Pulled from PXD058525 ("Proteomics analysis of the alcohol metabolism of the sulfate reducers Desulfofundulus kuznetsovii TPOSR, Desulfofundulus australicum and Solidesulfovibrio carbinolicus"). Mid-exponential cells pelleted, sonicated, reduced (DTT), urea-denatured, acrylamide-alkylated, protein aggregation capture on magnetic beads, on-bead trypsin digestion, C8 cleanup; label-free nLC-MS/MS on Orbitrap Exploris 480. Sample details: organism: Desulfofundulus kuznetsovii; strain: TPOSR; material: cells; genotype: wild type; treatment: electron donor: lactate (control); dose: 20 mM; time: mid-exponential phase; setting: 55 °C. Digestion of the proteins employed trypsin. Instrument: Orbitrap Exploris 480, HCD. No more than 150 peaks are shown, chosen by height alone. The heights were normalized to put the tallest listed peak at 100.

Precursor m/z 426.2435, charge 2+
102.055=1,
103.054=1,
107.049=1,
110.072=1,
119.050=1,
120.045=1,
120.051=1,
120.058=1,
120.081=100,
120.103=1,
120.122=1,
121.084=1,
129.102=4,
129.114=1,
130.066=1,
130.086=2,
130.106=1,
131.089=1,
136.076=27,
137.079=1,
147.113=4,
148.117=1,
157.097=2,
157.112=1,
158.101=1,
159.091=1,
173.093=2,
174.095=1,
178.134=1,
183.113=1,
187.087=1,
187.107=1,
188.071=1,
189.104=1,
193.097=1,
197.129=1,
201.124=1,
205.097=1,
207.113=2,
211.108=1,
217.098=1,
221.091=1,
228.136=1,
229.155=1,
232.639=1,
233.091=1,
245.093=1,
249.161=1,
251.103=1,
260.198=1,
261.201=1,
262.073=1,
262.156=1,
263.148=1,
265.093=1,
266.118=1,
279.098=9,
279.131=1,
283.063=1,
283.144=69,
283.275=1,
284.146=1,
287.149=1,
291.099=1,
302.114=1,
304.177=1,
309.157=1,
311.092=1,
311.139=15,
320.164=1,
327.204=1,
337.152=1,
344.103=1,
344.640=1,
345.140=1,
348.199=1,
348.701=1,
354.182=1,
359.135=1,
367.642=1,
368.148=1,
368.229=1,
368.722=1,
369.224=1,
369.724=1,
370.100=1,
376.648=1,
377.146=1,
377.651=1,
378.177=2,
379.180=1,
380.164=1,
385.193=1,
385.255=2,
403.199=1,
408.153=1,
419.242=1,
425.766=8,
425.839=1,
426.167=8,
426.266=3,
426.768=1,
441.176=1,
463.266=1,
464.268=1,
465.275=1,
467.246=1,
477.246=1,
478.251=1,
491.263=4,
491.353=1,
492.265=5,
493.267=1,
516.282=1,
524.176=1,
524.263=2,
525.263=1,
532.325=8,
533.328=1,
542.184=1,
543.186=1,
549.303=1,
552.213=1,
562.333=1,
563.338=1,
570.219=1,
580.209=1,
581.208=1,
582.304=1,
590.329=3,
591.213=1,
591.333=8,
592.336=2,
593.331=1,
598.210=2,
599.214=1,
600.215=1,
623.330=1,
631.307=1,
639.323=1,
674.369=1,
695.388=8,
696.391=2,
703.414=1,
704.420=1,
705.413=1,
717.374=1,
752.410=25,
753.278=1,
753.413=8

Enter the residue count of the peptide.
7 residues in total.

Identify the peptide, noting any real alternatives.
1. VGYFRPI | secure

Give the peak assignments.
120.081 -> F immonium, 283.144 -> internal-YF-CO, 136.076 -> Y immonium, 752.410 -> y_6+, 311.139 -> internal-YF, 695.388 -> y_5+, 753.413 -> y_6+ isotope, 532.325 -> y_4+, 129.102 -> a_2+, 157.097 -> b_2+, 696.391 -> y_5+ isotope, 385.255 -> y_3+, 524.263 -> internal-GYFR, 533.328 -> y_4+ isotope, 229.155 -> y_2+, 348.199 -> y_5++, 193.097 -> internal-GY-CO, 304.177 -> internal-FR, 284.146 -> internal-YF-CO isotope, 137.079 -> Y immonium isotope, 368.229 -> y_3-NH3+, 623.330 -> b_5+, 525.263 -> internal-GYFR isotope, 348.701 -> y_5++ isotope, 121.084 -> F immonium isotope, 129.114 -> R immonium, 221.091 -> internal-GY, 320.164 -> b_3+, 158.101 -> b_2+ isotope